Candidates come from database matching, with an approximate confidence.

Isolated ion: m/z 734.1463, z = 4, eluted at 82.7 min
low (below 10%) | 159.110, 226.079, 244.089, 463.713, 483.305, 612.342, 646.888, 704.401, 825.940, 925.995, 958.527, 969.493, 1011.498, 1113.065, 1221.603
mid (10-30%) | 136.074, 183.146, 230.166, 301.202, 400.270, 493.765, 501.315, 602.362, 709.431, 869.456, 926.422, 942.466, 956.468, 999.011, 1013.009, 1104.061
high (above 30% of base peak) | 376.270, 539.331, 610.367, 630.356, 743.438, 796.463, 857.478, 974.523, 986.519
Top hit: [TMT6plex]-AVTELNEPLSNEDRNLLSVAYK[TMT6plex]
Est. probability: 99%
Formula: C123[13C]8H215N31[15N]2O42
Monoisotopic mass: 2932.5911 Da
Error: -11.9 ppm
Labelled peaks:
- 630.356: b4
- 539.331: y2
- 610.367: y3
- 743.438: b5
- 376.270: y1
- 986.519: b7
- 974.523: y15(2+)
- 857.478: b6
- 796.463: y5
- 956.468: b15(2+)
- 230.166: cleaved tag
- 869.456: y13(2+)
- 400.270: b2
- 501.315: b3
- 1104.061: b18-H2O(2+)
- 136.074: imm. Y
- 602.362: a4
- 301.202: b1
- 709.431: y4
- 1013.009: b16(2+)
- 646.888: y9(2+)
- 925.995: y14(2+)
- 825.940: y12(2+)
- 226.079: int NE-H2O
- 612.342: b4-H2O
- 1113.065: b18(2+)
- 704.401: y10(2+)
- 958.527: a7
- 969.493: b7-NH3
- 483.305: b3-H2O
- 244.089: int NE

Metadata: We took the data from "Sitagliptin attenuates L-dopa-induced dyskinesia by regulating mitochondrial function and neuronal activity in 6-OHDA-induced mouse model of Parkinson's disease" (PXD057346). The biological material was derived from Mus musculus. Experimental condition: run type: fraction series; material: striatum; mixed conditions: vehicle + L-dopa and sitagliptin + L-dopa; fraction: fraction 09. enzyme=trypsin. The peptide ions were fragmented by HCD; the mass spectrometer was Orbitrap Exploris 240.